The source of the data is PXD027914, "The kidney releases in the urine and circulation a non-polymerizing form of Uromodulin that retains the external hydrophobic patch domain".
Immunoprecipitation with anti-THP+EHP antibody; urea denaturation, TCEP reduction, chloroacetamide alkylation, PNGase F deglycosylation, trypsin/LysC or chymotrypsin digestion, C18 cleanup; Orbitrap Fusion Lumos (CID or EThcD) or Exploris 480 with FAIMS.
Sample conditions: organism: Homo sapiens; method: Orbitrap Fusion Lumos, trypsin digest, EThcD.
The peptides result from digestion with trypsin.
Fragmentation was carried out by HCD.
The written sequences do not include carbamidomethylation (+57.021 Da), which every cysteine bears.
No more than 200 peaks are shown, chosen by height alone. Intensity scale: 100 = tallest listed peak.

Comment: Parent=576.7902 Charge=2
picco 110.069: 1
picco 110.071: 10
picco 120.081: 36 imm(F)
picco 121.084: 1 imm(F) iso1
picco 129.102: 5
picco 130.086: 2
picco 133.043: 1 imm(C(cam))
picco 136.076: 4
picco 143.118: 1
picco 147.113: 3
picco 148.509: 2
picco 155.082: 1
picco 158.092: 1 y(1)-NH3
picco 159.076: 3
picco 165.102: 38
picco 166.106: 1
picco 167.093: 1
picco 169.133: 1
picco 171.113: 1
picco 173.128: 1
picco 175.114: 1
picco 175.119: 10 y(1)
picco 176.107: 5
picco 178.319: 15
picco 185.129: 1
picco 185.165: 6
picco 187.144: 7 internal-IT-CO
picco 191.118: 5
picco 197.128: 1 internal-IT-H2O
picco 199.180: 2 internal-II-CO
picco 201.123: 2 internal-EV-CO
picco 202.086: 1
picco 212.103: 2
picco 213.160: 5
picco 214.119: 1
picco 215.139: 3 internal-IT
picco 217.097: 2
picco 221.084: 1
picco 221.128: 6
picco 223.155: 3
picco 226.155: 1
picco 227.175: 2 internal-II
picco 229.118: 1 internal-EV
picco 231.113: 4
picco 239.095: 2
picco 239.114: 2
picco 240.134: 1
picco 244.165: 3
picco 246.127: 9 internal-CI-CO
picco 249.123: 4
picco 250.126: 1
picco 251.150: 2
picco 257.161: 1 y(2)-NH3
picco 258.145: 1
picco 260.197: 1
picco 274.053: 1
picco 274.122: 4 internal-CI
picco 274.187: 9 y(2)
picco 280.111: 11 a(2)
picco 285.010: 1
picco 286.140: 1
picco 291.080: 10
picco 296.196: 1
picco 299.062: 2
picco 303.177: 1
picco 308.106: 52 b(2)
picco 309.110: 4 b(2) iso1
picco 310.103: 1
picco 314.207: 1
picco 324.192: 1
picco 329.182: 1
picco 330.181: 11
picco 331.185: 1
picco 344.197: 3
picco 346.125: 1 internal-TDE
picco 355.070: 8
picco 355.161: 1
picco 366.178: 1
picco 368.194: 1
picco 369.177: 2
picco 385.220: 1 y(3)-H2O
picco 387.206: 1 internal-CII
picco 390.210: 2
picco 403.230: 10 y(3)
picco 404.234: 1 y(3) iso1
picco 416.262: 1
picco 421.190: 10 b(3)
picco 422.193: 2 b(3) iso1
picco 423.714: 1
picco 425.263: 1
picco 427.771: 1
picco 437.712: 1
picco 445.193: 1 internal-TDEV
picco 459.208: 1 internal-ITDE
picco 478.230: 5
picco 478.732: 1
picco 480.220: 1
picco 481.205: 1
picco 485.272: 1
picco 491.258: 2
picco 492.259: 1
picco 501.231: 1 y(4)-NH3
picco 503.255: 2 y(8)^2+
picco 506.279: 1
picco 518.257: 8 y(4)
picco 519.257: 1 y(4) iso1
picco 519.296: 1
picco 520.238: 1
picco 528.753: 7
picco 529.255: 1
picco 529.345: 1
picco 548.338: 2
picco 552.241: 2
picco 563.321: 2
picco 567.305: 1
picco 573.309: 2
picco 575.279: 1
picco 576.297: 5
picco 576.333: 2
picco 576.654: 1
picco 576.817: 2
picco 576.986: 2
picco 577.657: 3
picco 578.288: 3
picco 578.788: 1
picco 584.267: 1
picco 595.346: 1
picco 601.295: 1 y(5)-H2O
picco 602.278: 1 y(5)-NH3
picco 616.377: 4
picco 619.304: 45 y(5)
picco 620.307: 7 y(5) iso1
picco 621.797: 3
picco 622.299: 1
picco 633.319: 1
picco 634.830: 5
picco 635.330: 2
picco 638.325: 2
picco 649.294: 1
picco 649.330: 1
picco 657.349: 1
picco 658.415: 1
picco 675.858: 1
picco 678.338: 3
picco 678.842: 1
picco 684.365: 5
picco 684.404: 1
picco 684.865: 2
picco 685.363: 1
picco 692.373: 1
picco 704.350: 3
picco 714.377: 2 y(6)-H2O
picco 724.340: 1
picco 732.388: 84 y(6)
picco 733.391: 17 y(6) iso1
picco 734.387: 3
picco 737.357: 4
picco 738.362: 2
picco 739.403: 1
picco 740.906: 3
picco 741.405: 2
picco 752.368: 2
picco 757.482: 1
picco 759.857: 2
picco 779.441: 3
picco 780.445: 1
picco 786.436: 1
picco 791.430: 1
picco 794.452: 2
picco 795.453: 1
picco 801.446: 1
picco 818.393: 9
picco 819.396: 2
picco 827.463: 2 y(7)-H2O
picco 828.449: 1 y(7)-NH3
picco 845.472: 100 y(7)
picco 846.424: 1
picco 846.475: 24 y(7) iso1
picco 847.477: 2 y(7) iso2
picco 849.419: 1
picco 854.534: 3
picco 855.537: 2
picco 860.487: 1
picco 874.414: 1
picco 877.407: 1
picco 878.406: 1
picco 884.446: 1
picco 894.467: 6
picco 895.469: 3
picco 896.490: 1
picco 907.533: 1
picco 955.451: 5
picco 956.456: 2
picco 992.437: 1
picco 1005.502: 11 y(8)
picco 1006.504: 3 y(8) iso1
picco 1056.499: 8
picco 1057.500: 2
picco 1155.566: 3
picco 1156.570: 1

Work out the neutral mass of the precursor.
A neutral mass of 1151.566 Da follows from (m/z − 1.00728) × 2.

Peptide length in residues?
9 amino acid residues.

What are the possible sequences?
FCIITDEVR
Probability correct: 99%
Could also be: none found

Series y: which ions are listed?
y1, y2, y3, y4, y5, y6, y7 and y8.

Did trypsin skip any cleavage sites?
The peptide contains none.

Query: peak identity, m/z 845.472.
The annotation at m/z 845.472 is y(7), which stands for the last 7 residues (IITDEVR), charge 1+.